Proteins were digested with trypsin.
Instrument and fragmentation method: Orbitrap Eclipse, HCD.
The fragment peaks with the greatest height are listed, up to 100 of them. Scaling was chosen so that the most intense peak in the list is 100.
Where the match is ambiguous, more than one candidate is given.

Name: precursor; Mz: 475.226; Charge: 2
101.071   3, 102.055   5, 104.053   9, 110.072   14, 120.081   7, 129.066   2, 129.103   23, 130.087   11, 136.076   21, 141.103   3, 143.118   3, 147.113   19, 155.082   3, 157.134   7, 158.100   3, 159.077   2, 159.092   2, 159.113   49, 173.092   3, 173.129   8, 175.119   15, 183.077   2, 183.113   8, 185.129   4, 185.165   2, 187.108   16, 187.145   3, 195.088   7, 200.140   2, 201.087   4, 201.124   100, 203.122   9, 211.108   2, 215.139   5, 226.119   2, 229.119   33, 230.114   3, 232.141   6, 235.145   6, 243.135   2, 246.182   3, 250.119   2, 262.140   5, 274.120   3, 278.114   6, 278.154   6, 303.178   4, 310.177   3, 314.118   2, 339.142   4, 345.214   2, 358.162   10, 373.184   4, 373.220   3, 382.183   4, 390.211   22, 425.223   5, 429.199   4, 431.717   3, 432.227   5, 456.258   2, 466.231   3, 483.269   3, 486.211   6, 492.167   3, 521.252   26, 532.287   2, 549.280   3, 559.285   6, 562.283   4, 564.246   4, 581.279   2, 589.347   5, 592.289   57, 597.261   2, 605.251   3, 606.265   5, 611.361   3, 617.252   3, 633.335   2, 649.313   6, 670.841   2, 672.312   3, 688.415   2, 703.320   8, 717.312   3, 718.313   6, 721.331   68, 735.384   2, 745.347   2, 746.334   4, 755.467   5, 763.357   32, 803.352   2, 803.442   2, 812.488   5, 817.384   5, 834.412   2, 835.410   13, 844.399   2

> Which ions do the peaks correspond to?
- y1, 175.119
- y2, 303.178
- y3, 390.211
- y4, 521.252
- y5, 592.289
- y6, 721.331
- y7, 834.412
- b2, 229.119
- b3, 358.162
- b4, 429.199
- y3-NH3, 373.184
- y6-H2O, 703.320
- y7-NH3, 817.384
- b2-H2O, 211.108
- a2, 201.124
- EA-CO internal, 173.092
- EA-H2O internal, 183.077
- EA internal, 201.087
- LE-CO internal, 215.139
- LE internal, 243.135
- Imm-Q, 101.071
- Imm-E, 102.055
- Imm-M, 104.053

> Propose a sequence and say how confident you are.
DLEAMSQR (99%)

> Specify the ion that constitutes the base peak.
It is a2 at m/z 201.124: the first 2 residues (DL), charge 1+, minus CO.